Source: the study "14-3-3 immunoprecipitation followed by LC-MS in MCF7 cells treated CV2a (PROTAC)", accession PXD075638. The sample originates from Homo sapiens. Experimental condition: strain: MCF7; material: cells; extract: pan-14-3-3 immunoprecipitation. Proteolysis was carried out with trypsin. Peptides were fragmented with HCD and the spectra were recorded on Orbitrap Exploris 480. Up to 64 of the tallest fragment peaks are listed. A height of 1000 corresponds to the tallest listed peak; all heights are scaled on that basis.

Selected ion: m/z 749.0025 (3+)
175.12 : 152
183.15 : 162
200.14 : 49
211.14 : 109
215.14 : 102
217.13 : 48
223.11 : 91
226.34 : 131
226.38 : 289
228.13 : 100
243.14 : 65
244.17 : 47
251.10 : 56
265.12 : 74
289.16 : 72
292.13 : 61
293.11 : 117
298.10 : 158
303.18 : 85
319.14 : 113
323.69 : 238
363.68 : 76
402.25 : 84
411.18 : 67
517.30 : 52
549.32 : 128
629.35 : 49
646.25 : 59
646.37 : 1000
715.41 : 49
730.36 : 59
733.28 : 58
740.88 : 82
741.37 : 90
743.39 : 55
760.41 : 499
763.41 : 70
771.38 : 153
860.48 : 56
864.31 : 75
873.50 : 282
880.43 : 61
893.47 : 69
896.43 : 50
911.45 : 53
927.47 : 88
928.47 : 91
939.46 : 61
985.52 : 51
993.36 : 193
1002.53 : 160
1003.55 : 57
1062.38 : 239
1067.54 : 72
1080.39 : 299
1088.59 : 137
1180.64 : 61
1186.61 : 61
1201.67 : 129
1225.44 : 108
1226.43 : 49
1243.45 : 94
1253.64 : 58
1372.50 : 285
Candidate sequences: {"YESHESMESYELNPFINR": 0.99}
Molecular formula: C98H141N25O34S
Precursor error: +2.8 ppm
Precursor neutral mass: 2243.986 Da
Cleavage: one end was not made by the enzyme
Peak labels:
175.12 : 152 <y1>
183.15 : 162 <?>
200.14 : 49 <int(LN-28)>
211.14 : 109 <?>
215.14 : 102 <int(EL-28)>
217.13 : 48 <?>
223.11 : 91 <int(SY-28)>
226.34 : 131 <?>
226.38 : 289 <?>
228.13 : 100 <int(LN)>
243.14 : 65 <int(EL)>
244.17 : 47 <?>
251.10 : 56 <int(SY)>
265.12 : 74 <a2>
289.16 : 72 <y2>
292.13 : 61 <?>
293.11 : 117 <b2>
298.10 : 158 <?>
303.18 : 85 <?>
319.14 : 113 <?>
323.69 : 238 <y5^2+>
363.68 : 76 <?>
402.25 : 84 <y3>
411.18 : 67 <?>
517.30 : 52 <?>
549.32 : 128 <y4>
629.35 : 49 <y5-17>
646.25 : 59 <b5>
646.37 : 1000 <y5>
715.41 : 49 <?>
730.36 : 59 <?>
733.28 : 58 <b6>
740.88 : 82 <?>
741.37 : 90 <?>
743.39 : 55 <y6-17>
760.41 : 499 <y6>
763.41 : 70 <?>
771.38 : 153 <?>
860.48 : 56 <?>
864.31 : 75 <b7>
873.50 : 282 <y7>
880.43 : 61 <?>
893.47 : 69 <?>
896.43 : 50 <?>
911.45 : 53 <?>
927.47 : 88 <?>
928.47 : 91 <?>
939.46 : 61 <?>
985.52 : 51 <?>
993.36 : 193 <b8>
1002.53 : 160 <y8>
1003.55 : 57 <?>
1062.38 : 239 <b9-18>
1067.54 : 72 <?>
1080.39 : 299 <b9>
1088.59 : 137 <?>
1180.64 : 61 <?>
1186.61 : 61 <?>
1201.67 : 129 <?>
1225.44 : 108 <b10-18>
1226.43 : 49 <?>
1243.45 : 94 <b10>
1253.64 : 58 <?>
1372.50 : 285 <b11>